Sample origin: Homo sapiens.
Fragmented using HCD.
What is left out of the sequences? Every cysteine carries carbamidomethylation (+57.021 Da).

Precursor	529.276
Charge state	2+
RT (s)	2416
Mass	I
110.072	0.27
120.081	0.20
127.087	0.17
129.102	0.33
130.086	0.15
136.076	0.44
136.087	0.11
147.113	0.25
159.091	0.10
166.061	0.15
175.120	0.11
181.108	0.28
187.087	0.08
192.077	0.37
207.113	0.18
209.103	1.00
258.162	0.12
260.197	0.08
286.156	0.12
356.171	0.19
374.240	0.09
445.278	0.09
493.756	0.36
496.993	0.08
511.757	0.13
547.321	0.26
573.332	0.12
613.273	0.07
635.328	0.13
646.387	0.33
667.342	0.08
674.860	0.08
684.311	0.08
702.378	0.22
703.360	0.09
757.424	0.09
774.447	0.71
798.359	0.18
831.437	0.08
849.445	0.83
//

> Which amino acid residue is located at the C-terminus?
Lysine, K.

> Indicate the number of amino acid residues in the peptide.
Residues: 9.

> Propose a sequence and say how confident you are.
AHFEQANIK
Estimated confidence: very strong

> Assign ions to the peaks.
110.072 [immonium H]; 120.081 [immonium F]; 129.102 [y1-H2O]; 130.086 [y1-NH3]; 147.113 [y1]; 181.108 [a2]; 209.103 [b2]; 260.197 [y2]; 356.171 [b3]; 374.240 [y3]; 445.278 [y4]; 493.756 [y8++]; 573.332 [y5]; 613.273 [b5]; 684.311 [b6]; 702.378 [y6]; 798.359 [b7]; 831.437 [y7-H2O]; 849.445 [y7]

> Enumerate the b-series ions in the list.
b2, b3, b5, b6 and b7.

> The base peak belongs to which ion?
That's b2 at m/z 209.103, in other words the first 2 residues (AH), charge 1+.

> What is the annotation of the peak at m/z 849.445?
It is y7 at m/z 849.445: the last 7 residues (FEQANIK), charge 1+.

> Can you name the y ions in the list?
y1, y2, y3, y4, y5, y6, y7 and y8.